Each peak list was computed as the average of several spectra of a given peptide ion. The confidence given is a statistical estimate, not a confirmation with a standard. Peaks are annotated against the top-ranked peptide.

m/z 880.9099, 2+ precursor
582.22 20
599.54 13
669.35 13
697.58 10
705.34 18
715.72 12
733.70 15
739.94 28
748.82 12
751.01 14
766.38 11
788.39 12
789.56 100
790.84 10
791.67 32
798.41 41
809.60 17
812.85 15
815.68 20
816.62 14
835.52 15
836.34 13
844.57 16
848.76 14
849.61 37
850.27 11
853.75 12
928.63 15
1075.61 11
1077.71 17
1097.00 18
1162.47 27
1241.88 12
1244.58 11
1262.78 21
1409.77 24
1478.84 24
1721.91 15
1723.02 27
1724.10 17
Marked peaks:
928.63: y(8)
1075.61: y(9)
599.54: b(7)
1077.71: b(11)
1262.78: b(13)
1409.77: b(14)
815.68: b(9)-H2O
1478.84: b(15)-H2O
Peptide call: NSGLGGLSFDEGQFSVF (confidence 0.90)
Mods: none
Formula: C79H113N19O27
Theoretical neutral mass: 1759.8053 Da
Matched intensity: 19%
Bond coverage: 6 of 16
Organism: Arabidopsis thaliana
Stretches of unproven order: N1-L7, D10-E11, G12-Q13, S15-F17

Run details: organism=Arabidopsis thaliana. MS/MS fragmentation: CID. Fragment masses are of low resolution, good to about 0.5 m/z.